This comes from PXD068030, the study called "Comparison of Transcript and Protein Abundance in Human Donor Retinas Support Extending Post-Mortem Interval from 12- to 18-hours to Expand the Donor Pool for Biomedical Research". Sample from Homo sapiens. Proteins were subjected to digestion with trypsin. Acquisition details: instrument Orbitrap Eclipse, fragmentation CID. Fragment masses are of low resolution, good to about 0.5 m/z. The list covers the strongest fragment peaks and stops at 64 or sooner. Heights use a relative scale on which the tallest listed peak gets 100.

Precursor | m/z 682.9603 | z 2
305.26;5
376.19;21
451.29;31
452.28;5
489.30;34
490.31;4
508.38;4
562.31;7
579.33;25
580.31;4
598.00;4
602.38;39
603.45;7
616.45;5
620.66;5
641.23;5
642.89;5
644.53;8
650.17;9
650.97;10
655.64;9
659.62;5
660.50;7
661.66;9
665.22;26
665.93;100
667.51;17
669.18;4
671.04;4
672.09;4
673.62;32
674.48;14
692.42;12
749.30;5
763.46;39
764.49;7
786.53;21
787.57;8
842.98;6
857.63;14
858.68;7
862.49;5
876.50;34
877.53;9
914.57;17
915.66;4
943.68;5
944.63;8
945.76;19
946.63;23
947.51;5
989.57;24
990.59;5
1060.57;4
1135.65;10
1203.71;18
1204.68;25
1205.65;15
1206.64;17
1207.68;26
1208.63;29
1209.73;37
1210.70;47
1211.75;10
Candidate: [+304.2071]-AIIALQK[+304.2071]
Certainty: 99%
Alternatives: none
Mods: a TMTpro tag on the N-terminus and a TMTpro tag on K7
Calculated monoisotopic mass: 1363.9048 Da
Share of listed intensity explained: 36%
Bond coverage: 6 of 6
Protein's organism: Homo sapiens
Precursor neutral mass: 1363.906 Da
Stretches of unproven order: none
Interpreted peaks: 451.29 = y1 | 579.33 = y2 | 692.42 = y3 | 763.46 = y4 | 876.50 = y5 | 989.57 = y6 | 376.19 = b1 | 489.30 = b2 | 602.38 = b3 | 786.53 = b5 | 914.57 = b6 | 562.31 = y2-NH3 | 452.28 = y1 13C | 490.31 = b2 13C | 580.31 = y2 13C | 603.45 = b3 13C | 764.49 = y4 13C | 787.57 = b5 13C | 877.53 = y5 13C | 915.66 = b6 13C | 990.59 = y6 13C